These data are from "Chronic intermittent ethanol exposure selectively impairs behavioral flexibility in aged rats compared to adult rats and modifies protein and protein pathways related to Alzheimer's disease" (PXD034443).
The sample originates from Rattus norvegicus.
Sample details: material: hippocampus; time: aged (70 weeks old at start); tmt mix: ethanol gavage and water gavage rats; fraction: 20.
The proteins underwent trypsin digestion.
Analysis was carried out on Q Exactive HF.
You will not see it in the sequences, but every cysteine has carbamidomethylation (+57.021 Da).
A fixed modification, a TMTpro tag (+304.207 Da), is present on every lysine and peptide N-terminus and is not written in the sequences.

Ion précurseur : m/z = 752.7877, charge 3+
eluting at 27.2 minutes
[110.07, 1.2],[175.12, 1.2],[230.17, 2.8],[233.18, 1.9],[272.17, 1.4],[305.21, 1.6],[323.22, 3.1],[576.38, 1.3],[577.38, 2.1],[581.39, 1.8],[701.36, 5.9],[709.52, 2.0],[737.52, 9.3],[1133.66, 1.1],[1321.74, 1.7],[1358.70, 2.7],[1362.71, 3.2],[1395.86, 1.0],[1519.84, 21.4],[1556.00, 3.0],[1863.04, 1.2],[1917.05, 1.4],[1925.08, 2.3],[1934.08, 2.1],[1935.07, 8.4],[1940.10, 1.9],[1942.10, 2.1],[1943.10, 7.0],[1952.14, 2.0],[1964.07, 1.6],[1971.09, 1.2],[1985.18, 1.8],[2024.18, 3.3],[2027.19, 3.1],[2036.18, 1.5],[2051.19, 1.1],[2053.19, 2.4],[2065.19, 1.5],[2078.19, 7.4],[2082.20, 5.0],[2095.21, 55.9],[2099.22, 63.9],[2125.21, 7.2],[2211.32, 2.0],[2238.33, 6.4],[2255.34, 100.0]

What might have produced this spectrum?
{"KPTSTKPSSSAPR": "99%"}

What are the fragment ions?
m/z 175.12: y1
m/z 272.17: y2
m/z 701.36: y7
m/z 1133.66: y8
m/z 1321.74: y10
m/z 1519.84: y12
m/z 737.52: b1
m/z 1556.00: b6
m/z 1985.18: b11
m/z 2065.19: b12-NH3
m/z 709.52: a1
m/z 305.21: whole tag

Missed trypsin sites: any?
The peptide contains none.